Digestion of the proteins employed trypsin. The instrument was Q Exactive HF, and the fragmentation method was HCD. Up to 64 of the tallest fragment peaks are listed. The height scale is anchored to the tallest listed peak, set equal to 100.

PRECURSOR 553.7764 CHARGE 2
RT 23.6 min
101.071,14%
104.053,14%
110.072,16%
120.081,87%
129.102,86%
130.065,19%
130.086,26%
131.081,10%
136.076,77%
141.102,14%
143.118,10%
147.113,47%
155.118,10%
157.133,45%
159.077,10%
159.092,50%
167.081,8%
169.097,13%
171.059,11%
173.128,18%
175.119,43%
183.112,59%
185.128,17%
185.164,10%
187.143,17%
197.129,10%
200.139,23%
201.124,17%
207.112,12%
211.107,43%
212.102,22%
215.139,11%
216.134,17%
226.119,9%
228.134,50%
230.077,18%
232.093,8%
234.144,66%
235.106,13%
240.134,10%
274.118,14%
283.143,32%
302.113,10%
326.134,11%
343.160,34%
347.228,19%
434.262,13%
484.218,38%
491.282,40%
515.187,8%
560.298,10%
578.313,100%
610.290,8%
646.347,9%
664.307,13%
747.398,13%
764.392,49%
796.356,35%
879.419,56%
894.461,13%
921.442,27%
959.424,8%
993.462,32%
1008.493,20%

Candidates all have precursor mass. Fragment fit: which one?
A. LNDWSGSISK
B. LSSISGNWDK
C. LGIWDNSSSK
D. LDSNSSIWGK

Option: A; peptide: LNDWSGSISK. Matched b and y ions stand at 11 for A, 3 for B, 3 for C and 2 for D.

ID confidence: high, 99%
Fragment assignments:
m/z 147.113: y1
m/z 234.144: y2
m/z 347.228: y3
m/z 434.262: y4
m/z 491.282: y5
m/z 578.313: y6
m/z 764.392: y7
m/z 879.419: y8
m/z 993.462: y9
m/z 228.134: b2
m/z 343.160: b3
m/z 129.102: y1-H2O
m/z 130.086: y1-NH3
m/z 216.134: y2-H2O
m/z 560.298: y6-H2O
m/z 211.107: b2-NH3
m/z 326.134: b3-NH3
m/z 200.139: a2
m/z 173.128: internal SI-CO
m/z 183.112: internal SI-H2O
m/z 201.124: internal SI
m/z 230.077: internal ND
m/z 232.093: internal SGS
m/z 274.118: internal WS
m/z 302.113: internal DW
m/z 159.092: Imm-W